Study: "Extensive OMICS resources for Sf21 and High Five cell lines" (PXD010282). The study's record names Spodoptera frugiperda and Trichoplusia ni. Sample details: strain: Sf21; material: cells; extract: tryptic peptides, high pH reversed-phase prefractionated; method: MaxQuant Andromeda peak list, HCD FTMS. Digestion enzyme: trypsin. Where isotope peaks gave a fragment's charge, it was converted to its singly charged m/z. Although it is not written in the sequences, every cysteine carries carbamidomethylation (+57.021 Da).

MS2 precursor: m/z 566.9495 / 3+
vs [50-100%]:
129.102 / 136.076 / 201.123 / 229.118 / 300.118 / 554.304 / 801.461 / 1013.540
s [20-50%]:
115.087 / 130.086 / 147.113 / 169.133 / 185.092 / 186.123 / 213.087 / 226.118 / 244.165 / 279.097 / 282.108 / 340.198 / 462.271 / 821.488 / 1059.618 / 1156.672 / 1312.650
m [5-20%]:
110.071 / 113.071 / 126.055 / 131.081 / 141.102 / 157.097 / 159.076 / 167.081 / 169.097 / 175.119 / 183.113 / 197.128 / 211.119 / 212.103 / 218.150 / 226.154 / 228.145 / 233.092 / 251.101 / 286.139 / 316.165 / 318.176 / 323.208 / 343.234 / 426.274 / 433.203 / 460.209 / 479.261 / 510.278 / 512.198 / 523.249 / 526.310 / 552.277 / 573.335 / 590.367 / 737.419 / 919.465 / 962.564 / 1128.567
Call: VEGTPSDPDPNKPFAK
Match confidence: confident, 99%
Mods: none; Molecular formula: C75H115N19O26; Calculated mass: 1697.8261 Da; Precursor error: +0.4 ppm; Matched intensity: 48%; Cleavages seen: 11 of 15; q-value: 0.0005; Neutral mass: 1697.827 Da
Peak identities: y1 +K at 147.113, y2 +A at 218.150, y3²⁺ +F at 183.113, y4 +P at 462.271, y5 +K at 590.367, y7 +PN at 801.461, y9 +PD at 1013.540, y10 +D at 1128.567, y12 +PS at 1312.650, b2 +VE at 229.118, b3 +G at 286.139, y1-H2O at 129.102, y1-NH3 at 130.086, y5-NH3 at 573.335, a2 at 201.123, internal PSD-H2O at 282.108, internal PSD at 300.118, internal PFA at 316.165, internal PNK at 340.198, internal PSDPD at 512.198, internal PDPNK at 552.277